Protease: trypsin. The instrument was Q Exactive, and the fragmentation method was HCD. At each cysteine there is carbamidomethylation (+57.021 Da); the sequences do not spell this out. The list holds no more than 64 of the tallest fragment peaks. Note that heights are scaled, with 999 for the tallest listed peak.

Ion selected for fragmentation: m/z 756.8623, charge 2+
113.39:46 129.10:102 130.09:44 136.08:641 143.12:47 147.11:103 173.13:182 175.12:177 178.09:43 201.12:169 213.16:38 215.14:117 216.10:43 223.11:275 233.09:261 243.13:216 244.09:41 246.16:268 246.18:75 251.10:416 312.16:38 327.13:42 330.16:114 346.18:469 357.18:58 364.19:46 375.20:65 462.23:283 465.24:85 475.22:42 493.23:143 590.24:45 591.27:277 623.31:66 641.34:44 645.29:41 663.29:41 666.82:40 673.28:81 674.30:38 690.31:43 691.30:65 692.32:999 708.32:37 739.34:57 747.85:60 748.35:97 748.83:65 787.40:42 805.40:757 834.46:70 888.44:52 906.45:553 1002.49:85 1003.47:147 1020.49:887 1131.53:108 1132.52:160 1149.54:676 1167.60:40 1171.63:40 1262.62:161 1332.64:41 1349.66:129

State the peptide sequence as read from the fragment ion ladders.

With m/z 756.8623 and charge 2+, the precursor has a neutral mass of 1511.710 Da.

The y ions, taken from the C-terminus, build up from water plus a proton (19.018):
y1 175.12: +156.10 = R
y2 246.16: +71.04 = A
y3 375.20: +129.04 = E
y4 462.23: +87.03 = S
y5 591.27: +129.04 = E
y6 692.32: +101.05 = T
y7 805.40: +113.08 = L/I
y8 906.45: +101.05 = T
y9 1020.49: +114.04 = N
y10 1149.54: +129.05 = E
y11 1262.62: +113.08 = L/I
y12 1349.66: +87.04 = S
How far from the last y ion to MH+? 163.06 = Y

b series (read from the N-terminus; start 1.007, a proton):
b2 251.10: +250.09 = a gap (could be S + Y, in either order)
b3 364.19: +113.09 = L/I
b4 493.23: +129.04 = E
b6 708.32: +215.09 = a gap (could be N + T, or Q + S, in either order)

Peptide: YSLENTLTESEAR | calculated mass: 1511.710 Da. Caveat: nothing in these steps tells L from I.

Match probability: 99%
Assigned peaks: 175.12 is y1, 246.16 is y2, 375.20 is y3, 462.23 is y4, 591.27 is y5, 692.32 is y6, 805.40 is y7, 906.45 is y8, 1020.49 is y9, 1149.54 is y10, 1262.62 is y11, 1349.66 is y12, 251.10 is b2, 364.19 is b3, 493.23 is b4, 708.32 is b6, 787.40 is y7-H2O, 888.44 is y8-H2O, 1002.49 is y9-H2O, 1003.47 is y9-NH3, 1131.53 is y10-H2O, 1132.52 is y10-NH3, 623.31 is y11-NH3 2+, 1332.64 is y12-NH3, 666.82 is y12-NH3 2+, 233.09 is b2-H2O, 346.18 is b3-H2O, 475.22 is b4-H2O, 590.24 is b5-NH3, 690.31 is b6-H2O, 691.30 is b6-NH3, 223.11 is a2, 465.24 is a4, 748.35 is precursor-NH3 2+, 173.13 is int. SL-CO, 201.12 is int. SL, 215.14 is int. TL, 216.10 is int. NT, 243.13 is int. LE, 244.09 is int. EN, 312.16 is int. SLE-H2O, 330.16 is int. SLE, 357.18 is int. LEN, 136.08 is imm(Y)